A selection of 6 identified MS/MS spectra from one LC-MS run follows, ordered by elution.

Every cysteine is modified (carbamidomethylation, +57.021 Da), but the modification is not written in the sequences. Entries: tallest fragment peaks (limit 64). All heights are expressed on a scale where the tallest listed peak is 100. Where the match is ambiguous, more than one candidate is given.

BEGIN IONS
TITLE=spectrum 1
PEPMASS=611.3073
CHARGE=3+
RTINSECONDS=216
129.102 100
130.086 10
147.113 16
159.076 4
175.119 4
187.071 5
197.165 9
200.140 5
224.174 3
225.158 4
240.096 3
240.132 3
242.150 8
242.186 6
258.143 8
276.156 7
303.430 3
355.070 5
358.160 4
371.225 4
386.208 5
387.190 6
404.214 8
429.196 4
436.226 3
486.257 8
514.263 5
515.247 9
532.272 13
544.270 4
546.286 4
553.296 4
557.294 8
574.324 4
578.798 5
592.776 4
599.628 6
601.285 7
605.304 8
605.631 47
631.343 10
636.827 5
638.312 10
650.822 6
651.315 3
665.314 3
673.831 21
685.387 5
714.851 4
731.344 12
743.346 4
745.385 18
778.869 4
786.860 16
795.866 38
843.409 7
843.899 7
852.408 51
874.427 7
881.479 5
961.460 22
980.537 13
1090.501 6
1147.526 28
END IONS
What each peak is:
y1 +K: 147.113
y2 +E: 276.156
y3 +Q: 404.214
y4 +Q: 532.272
y5 +V: 631.343
y6 +N: 745.385
y7 +E: 874.427
y8 +S: 961.460
y9 +E: 1090.501
y10 +G: 1147.526
y11(2+) +K: 638.312
y12(2+) +A: 673.831
y13(2+) +D: 731.344
y14(2+) +E: 795.866
y15(2+) +L: 852.408
b2 +KL: 242.186
b3 +E: 371.225
b4 +D: 486.257
b5 +A: 557.294
b6 +K: 685.387
b8(2+) +GE: 436.226
b10(2+) +SE: 544.270
b11(2+) +N: 601.285
b12(2+) +V: 650.822
b13(2+) +Q: 714.851
b15(2+) +QE: 843.409
y1-H2O: 129.102
y1-NH3: 130.086
y2-H2O: 258.143
y3-H2O: 386.208
y3-NH3: 387.190
y4-H2O: 514.263
y4-NH3: 515.247
y12-NH3(2+): 665.314
y14-H2O(2+): 786.860
y15-NH3(2+): 843.899
b2-H2O: 224.174
b2-NH3: 225.158
b11-NH3(2+): 592.776
precursor-H2O(3+): 605.304
precursor-NH3(3+): 605.631
internal-DA-CO: 159.076
internal-DA: 187.071
internal-AK: 200.140
internal-LED: 358.160
internal-LEDA: 429.196
Match: KLEDAKGESENVQQEK, 0.99
Mods: none
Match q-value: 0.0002
Observed mass: 1830.900 Da

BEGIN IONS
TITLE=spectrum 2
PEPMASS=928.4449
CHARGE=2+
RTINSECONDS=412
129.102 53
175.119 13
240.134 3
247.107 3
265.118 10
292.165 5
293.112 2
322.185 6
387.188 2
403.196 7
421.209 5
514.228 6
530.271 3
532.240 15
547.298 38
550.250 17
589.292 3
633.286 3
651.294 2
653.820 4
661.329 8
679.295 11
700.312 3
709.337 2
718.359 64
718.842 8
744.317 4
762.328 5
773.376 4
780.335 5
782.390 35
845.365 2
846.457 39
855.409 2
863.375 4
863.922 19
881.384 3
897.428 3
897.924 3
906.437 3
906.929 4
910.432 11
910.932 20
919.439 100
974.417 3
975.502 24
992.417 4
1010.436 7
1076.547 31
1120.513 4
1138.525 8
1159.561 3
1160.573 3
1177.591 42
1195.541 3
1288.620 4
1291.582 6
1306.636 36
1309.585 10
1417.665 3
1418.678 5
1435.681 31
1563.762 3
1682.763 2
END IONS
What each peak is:
y1 +R: 175.119
y2 +F: 322.185
y4 +PQ: 547.298
y6 +GN: 718.359
y7 +K: 846.457
y8 +E: 975.502
y9 +T: 1076.547
y10 +T: 1177.591
y10(2+): 589.292
y11 +E: 1306.636
y11(2+): 653.820
y12 +E: 1435.681
y13 +K: 1563.762
y13(2+): 782.390
y14(2+) +Y: 863.922
b2 +EY: 293.112
b3 +K: 421.209
b4 +E: 550.250
b5 +E: 679.295
b6 +T: 780.335
b7 +T: 881.384
b8 +E: 1010.436
b9 +K: 1138.525
b10 +G: 1195.541
b11 +N: 1309.585
y4-NH3: 530.271
y10-NH3: 1160.573
y11-H2O: 1288.620
y12-H2O: 1417.665
y12-H2O(2+): 709.337
y13-H2O(2+): 773.376
y14-NH3(2+): 855.409
b3-H2O: 403.196
b4-H2O: 532.240
b6-H2O: 762.328
b7-H2O: 863.375
b8-H2O: 992.417
b9-H2O: 1120.513
b11-H2O: 1291.582
a2: 265.118
a5: 651.294
precursor-H2O(2+): 919.439
internal-YK: 292.165
internal-KEE: 387.188
y12-H2O iso1: 1418.678
Match: EYKEETTEKGNPQFR, 0.99
Mods: none
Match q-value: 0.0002
Observed mass: 1854.875 Da

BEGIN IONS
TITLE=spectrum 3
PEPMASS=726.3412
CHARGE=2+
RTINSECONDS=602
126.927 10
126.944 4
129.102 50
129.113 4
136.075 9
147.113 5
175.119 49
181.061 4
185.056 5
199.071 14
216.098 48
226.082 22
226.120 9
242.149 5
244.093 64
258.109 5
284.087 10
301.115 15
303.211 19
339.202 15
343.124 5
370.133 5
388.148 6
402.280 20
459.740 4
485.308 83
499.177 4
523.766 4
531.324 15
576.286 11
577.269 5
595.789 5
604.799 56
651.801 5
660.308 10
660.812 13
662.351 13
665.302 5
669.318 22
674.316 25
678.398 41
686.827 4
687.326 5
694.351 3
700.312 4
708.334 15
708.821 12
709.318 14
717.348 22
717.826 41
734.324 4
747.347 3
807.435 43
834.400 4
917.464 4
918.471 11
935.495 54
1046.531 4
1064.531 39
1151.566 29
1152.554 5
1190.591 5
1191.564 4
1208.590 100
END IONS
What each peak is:
y1 +R: 175.119
y2 +K: 303.211
y3 +V: 402.280
y4 +E: 531.324
y5 +F: 678.398
y6 +E: 807.435
y7 +Q: 935.495
y8 +E: 1064.531
y9 +S: 1151.566
y9(2+): 576.286
y10 +G: 1208.590
y10(2+): 604.799
y11(2+) +E: 669.318
b2 +NE: 244.093
b3 +G: 301.115
b4 +S: 388.148
y7-NH3: 918.471
y7-NH3(2+): 459.740
y8-H2O: 1046.531
y8-H2O(2+): 523.766
y10-H2O: 1190.591
y10-NH3: 1191.564
y10-H2O(2+): 595.789
y11-H2O(2+): 660.308
y11-NH3(2+): 660.812
b2-H2O: 226.082
b3-NH3: 284.087
b4-H2O: 370.133
b5-H2O: 499.177
a2: 216.098
precursor-NH3(2+): 717.826
internal-EQ: 258.109
R immonium: 129.113
Match: NEGSEQEFEVKR, 0.99
Mods: none
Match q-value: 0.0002
Observed mass: 1450.668 Da

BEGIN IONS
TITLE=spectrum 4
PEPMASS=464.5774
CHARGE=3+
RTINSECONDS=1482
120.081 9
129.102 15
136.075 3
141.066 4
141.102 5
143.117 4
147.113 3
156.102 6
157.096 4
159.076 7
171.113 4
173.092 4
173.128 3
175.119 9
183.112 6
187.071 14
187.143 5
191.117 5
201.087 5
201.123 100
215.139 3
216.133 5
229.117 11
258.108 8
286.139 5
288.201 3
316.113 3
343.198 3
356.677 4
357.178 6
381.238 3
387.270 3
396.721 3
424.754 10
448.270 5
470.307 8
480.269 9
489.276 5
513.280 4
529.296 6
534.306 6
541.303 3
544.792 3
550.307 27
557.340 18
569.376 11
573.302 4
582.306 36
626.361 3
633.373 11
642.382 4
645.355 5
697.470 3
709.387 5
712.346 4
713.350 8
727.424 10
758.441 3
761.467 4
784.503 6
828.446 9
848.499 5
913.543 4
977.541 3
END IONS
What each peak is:
y1 +R: 175.119
y2 +L: 288.201
y3 +V: 387.270
y4 +M[Oxidation]: 534.306
y5 +V: 633.373
y6 +K: 761.467
y6(2+): 381.238
y7 +S: 848.499
y7(2+): 424.754
y8 +E: 977.541
y8(2+): 489.276
y10(2+) +GE: 582.306
b2 +DI: 229.117
b3 +G: 286.139
y4-CH4SO: 470.307
y5-CH4SO: 569.376
y6-CH4SO: 697.470
y7-CH4SO: 784.503
y8-CH4SO: 913.543
y8-H2O(2+): 480.269
y9-H2O(2+): 544.792
y10-CH4SO(2+): 550.307
y10-H2O(2+): 573.302
a2: 201.123
internal-IG-CO: 143.117
internal-GE-CO: 159.076
internal-IG: 171.113
internal-GE: 187.071
internal-SK: 216.133
internal-GEE: 316.113
Match: DIGEESKVM[Oxidation]VLR, 0.99
Mods: oxidation on M9
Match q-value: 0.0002
Observed mass: 1390.710 Da

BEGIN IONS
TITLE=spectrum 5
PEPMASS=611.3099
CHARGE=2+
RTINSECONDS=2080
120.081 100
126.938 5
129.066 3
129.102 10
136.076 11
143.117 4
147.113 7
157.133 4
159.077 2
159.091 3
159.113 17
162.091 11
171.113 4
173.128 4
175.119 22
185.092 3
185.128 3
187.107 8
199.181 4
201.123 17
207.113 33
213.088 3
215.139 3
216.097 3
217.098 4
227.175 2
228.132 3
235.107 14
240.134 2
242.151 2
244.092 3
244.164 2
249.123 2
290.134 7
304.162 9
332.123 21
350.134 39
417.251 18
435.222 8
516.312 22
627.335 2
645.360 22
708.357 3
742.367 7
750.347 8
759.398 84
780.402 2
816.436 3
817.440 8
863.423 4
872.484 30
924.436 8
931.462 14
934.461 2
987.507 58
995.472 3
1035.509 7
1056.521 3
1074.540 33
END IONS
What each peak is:
y1 +R: 175.119
y2 +E: 304.162
y3 +I: 417.251
y4 +V: 516.312
y5 +E: 645.360
y6 +N: 759.398
y7 +I: 872.484
y8 +D: 987.507
y9 +S: 1074.540
b2 +FS: 235.107
b3 +D: 350.134
y6-NH3: 742.367
y9-H2O: 1056.521
b2-H2O: 217.098
b3-H2O: 332.123
a2: 207.113
internal-NE-CO: 216.097
internal-NE: 244.092
F immonium: 120.081
Match: FSDINEVIER, 0.99
Mods: none
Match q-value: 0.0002
Observed mass: 1220.605 Da

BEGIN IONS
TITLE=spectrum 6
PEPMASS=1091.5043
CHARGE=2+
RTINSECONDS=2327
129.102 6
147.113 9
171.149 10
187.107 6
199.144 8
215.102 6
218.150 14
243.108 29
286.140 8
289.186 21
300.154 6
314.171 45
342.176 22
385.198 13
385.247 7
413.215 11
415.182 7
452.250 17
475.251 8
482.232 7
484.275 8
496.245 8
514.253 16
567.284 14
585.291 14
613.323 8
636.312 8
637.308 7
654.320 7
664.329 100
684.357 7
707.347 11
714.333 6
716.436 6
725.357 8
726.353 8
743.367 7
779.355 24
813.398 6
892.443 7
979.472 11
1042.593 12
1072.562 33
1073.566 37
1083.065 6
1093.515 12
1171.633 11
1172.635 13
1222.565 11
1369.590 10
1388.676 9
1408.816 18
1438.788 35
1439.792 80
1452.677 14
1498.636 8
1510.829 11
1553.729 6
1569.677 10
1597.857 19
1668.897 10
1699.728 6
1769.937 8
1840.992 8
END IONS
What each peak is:
y1 +K: 147.113
y2 +A: 218.150
y3 +A: 289.186
y4 +Y: 452.250
y6 +PD: 664.329
y7 +D: 779.355
y8 +L: 892.443
y9 +S: 979.472
y10 +N: 1093.515
y11 +E: 1222.565
y12 +M[Oxidation]: 1369.590
y13 +E: 1498.636
y14 +A: 1569.677
b2 +VV: 199.144
b3 +D: 314.171
b5 +VA: 484.275
b6 +E: 613.323
b7 +A: 684.357
b8 +E: 813.398
y1-H2O: 129.102
a2: 171.149
internal-DVA: 286.140
internal-VAE: 300.154
internal-DVAE: 415.182
Match: VVDVAEAEM[Oxidation]ENSLDPDYAAK, 0.90
Mods: oxidation on M9
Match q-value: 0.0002
Observed mass: 2180.994 Da
Looks chimeric with: NQVATASAPAVVPSGDKIGEAAK (2+), giving b2 243.108, b3 342.176, b4 413.215, y5 475.251, b8 743.367, y11 1072.562, y12 1171.633, y15 1438.788

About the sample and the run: Peptides were generated by digestion with trypsin. Tandem mass spectra were obtained by HCD.